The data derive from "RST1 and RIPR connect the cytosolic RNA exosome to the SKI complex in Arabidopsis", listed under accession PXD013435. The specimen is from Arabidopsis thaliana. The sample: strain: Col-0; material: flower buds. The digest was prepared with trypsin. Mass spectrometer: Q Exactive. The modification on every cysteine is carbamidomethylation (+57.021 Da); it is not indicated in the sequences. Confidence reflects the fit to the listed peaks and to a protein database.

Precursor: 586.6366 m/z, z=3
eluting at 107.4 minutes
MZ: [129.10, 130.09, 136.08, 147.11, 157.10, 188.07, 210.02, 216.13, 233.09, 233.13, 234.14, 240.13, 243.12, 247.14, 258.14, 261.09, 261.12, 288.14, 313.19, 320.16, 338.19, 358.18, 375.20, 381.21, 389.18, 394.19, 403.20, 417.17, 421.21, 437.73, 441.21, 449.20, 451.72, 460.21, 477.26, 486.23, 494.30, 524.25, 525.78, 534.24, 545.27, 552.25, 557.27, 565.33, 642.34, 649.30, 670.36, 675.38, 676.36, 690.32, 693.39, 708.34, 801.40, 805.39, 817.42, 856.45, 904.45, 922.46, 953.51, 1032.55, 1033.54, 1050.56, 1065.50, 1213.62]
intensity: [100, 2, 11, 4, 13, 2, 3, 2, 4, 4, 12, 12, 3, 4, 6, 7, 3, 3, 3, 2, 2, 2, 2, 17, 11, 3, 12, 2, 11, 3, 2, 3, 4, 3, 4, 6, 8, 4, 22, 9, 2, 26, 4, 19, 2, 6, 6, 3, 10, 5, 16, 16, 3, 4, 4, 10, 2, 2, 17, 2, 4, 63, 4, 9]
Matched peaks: 147.11 [y1], 234.14 [y2], 381.21 [y3], 494.30 [y4], 565.33 [y5], 693.39 [y6], 856.45 [y7], 953.51 [y8], 477.26 [y8++], 1050.56 [y9], 525.78 [y9++], 1213.62 [y10], 801.40 [y13++], 157.10 [b2], 288.14 [b3], 545.27 [b5], 708.34 [b6], 805.39 [b7], 403.20 [b7++], 451.72 [b8++], 1065.50 [b9], 130.09 [y1-NH3], 216.13 [y2-H2O], 675.38 [y6-H2O], 676.36 [y6-NH3], 338.19 [y6-H2O++], 1032.55 [y9-H2O], 1033.54 [y9-NH3], 690.32 [b6-H2O], 394.19 [b7-H2O++], 524.25 [b9-H2O++], 129.10 [a2], 233.09 [ME-CO internal], 233.13 [YP-CO internal], 240.13 [EK-H2O internal], 258.14 [EK internal], 261.09 [ME internal], 261.12 [YP internal], 313.19 [QAI internal], 358.18 [YPP internal], 389.18 [MEK internal], 421.21 [EKY internal], 486.23 [PPYQ internal], 552.25 [MEKY internal], 557.27 [PPYQA internal], 136.08 [Imm-Y]
Interpretation: GVMEKYPPYQAIFSK
Confidence: near certain, 99%
Alternatives: none close
Modifications: none
Elemental formula: C83H124N18O22S
Monoisotopic mass: 1756.8858 Da
Error: +1.2 ppm
Matched intensity: 90%
Bonds covered: 12 of 14
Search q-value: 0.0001
Neutral mass: 1756.888 Da
Order taken from the database: G1-V2, E4-K5